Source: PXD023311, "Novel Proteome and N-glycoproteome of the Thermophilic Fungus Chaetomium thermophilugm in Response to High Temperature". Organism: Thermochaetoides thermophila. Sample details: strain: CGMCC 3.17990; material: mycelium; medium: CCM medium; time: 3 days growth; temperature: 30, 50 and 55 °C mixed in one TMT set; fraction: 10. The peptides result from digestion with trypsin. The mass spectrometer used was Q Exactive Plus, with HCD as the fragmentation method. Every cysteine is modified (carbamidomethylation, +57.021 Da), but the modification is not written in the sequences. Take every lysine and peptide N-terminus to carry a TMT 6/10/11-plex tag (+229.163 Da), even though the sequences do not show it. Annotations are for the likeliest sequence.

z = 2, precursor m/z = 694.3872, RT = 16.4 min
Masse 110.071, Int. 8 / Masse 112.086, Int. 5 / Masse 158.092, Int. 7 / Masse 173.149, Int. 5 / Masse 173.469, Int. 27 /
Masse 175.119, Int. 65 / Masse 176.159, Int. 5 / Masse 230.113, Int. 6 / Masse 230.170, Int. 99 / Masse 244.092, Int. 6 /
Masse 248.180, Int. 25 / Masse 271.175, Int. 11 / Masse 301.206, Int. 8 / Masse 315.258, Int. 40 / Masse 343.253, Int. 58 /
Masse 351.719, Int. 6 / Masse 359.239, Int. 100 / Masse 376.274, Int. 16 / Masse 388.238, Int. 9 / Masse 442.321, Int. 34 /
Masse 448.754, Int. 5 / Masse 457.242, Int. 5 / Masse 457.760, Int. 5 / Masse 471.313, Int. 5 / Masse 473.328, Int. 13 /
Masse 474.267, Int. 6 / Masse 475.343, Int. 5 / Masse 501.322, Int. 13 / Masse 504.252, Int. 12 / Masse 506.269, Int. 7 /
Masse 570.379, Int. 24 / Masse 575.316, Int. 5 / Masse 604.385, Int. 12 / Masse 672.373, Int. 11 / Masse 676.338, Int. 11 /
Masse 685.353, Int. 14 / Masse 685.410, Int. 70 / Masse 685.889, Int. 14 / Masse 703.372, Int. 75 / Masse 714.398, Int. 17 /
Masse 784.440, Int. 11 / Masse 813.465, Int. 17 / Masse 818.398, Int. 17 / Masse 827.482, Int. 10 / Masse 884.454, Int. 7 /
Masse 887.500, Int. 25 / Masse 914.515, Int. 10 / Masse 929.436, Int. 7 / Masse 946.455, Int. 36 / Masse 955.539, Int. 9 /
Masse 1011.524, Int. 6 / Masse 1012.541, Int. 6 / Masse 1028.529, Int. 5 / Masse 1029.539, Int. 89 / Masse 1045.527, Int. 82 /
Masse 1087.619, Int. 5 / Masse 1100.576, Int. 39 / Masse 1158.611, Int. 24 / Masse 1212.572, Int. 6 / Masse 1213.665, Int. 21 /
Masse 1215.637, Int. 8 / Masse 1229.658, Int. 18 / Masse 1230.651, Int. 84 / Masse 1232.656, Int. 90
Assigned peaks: y1 at 175.119; y3 at 359.239; y4 at 474.267; y5 at 575.316; y6 at 703.372; y7 at 818.398; y8 at 946.455; y9 at 1045.527; b1 at 343.253; b2 at 442.321; b3 at 570.379; b4 at 685.410; b5 at 813.465; b6 at 914.515; b7 at 1029.539; b8 at 1100.576; b9 at 1213.665; y1-NH3 at 158.092; y2-NH3 at 271.175; y4-NH3 at 457.242; y8-NH3 at 929.436; b7-H2O at 1011.524; a1 at 315.258; internal QT at 230.113; internal QD at 244.092; immonium R-NH3 at 112.086; whole tag at 230.170
Proposed peptides:
* IVQDQTDALR	99%
Mods: only the fixed ones
Molecular formula: C56[13C]4H103N16[15N]O20
Calculated mass: 1386.7670 Da
Error: -5.1 ppm
Intensity explained: 63%
Cleavages seen: 9 of 9
Taxon: Chaetomium thermophilum
Measured neutral mass: 1386.760 Da
Residues whose order the peaks leave open: none
Probably mixed in: ASLPADEVK, charge 2, m/z 694.41; its peaks: y1 at 376.274; b2 at 388.238; y2 at 475.343; b3 at 501.322; y3 at 604.385; b6 at 784.440; y6 at 887.500; y8 at 1087.619